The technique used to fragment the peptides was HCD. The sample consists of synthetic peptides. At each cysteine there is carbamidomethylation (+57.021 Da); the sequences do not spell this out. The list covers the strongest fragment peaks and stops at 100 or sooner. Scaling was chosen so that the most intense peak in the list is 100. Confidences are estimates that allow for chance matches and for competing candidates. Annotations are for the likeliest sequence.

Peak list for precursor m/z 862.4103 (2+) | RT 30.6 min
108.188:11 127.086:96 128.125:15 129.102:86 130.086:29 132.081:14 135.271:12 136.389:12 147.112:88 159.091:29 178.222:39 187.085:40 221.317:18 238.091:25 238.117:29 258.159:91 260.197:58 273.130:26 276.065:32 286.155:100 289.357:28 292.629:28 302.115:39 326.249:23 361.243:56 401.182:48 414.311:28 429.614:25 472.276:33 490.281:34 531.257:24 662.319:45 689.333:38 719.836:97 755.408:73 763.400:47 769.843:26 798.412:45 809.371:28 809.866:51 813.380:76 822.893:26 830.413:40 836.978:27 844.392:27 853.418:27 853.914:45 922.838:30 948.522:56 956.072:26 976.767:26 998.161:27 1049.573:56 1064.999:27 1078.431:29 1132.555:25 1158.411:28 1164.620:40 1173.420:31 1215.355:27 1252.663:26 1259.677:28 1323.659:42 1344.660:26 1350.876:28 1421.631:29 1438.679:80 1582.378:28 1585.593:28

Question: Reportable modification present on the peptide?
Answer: None.

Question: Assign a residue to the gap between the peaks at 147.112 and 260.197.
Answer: Gap 113.085: leucine or isoleucine (L/I), residue mass 113.084.

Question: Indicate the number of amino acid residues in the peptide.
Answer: Peptide length = 14 residues.

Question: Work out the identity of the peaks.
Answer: 147.112 -> y1+ +K, 260.197 -> y2+ +L, 361.243 -> y3+ +T, 490.281 -> y4+ +E, 763.400 -> y6+ +CL, 948.522 -> y8+ +GK, 1049.573 -> y9+ +T, 1323.659 -> y11+ +CN, 662.319 -> y11++, 1438.679 -> y12+ +D, 719.836 -> y12++, 286.155 -> b2+ +VW, 401.182 -> b3+ +D, 129.102 -> y1-H2O+, 130.086 -> y1-NH3+, 472.276 -> y4-H2O+, 1421.631 -> y12-NH3+, 258.159 -> a2+, 853.418 -> parent-H2O++, 853.914 -> parent-NH3++, 276.065 -> DC internal, 302.115 -> WD internal, 531.257 -> KCLE internal, 159.091 -> immonium W

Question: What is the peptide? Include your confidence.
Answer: VWDCNTGKCLETLK (confidence 0.99)